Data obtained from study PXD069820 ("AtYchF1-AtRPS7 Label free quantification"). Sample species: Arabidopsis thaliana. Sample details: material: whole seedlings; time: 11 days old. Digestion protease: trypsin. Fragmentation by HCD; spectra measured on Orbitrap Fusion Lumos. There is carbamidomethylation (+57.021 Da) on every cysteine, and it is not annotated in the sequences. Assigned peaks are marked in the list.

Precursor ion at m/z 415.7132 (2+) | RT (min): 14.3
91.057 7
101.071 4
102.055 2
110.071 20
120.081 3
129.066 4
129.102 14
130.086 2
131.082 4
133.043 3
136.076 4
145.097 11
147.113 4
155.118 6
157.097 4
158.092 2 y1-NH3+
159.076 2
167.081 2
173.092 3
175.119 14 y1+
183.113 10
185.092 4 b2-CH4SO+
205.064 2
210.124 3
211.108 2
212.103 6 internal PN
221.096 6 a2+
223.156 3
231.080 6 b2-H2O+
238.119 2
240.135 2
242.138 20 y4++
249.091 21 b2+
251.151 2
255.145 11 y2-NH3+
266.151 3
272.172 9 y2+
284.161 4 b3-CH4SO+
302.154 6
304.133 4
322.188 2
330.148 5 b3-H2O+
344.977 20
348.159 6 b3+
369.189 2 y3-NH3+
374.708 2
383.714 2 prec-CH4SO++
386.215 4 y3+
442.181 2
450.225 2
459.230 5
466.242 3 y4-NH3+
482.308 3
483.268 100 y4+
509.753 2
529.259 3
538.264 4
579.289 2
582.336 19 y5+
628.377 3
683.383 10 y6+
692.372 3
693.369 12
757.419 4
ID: M[Oxidation]TVPNPR
Assignment confidence: 0.99
Alternatives: n/a
Mods: oxidation on M1; Formula: C34H59N11O11S; Calculated monoisotopic mass: 829.4116 Da; Error: +0.3 ppm; Cleavages seen: 6 of 6; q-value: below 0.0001; Observed mass: 829.412 Da; Order not fixed by the main ion series: none